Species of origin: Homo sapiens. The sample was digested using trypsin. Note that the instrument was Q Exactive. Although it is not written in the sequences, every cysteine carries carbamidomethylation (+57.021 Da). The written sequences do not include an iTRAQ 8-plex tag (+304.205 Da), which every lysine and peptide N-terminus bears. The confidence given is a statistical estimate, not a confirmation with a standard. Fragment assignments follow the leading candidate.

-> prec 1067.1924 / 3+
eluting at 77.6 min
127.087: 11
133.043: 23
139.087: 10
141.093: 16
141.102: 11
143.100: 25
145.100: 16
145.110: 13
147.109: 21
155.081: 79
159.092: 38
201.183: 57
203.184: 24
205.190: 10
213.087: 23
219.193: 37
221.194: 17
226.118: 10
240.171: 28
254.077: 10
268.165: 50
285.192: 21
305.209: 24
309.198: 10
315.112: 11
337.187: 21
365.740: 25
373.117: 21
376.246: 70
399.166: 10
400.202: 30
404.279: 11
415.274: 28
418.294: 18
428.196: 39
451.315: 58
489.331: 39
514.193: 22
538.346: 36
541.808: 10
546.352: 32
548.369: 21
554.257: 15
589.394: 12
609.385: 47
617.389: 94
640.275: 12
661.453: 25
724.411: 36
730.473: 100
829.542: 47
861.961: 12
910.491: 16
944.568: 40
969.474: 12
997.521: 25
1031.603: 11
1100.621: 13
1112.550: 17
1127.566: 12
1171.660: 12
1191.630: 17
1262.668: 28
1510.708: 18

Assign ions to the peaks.
451.32 → y1
538.35 → y2
609.39 → y3
724.41 → y4
910.49 → y5
997.52 → y6
1112.55 → y7
1510.71 → y10
376.25 → b1
489.33 → b2
546.35 → b3
617.39 → b4
730.47 → b5
829.54 → b6
944.57 → b7
1031.60 → b8
1191.63 → b9
1262.67 → b10
589.39 → a4
127.09 → int PG-28
155.08 → int PG
213.09 → int PD
226.12 → int APG
268.17 → int PGL
373.12 → int CPD
399.17 → int PDW
428.20 → int PGLC
514.19 → int PDWD
640.28 → int PGLCPD
133.04 → imm(C(cam))
159.09 → imm(W)
305.21 → tag ion

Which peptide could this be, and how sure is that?
  ALGALVDSCAPGLCPDWDSWDASK (0.99)

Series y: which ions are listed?
y1, y2, y3, y4, y5, y6, y7 and y10.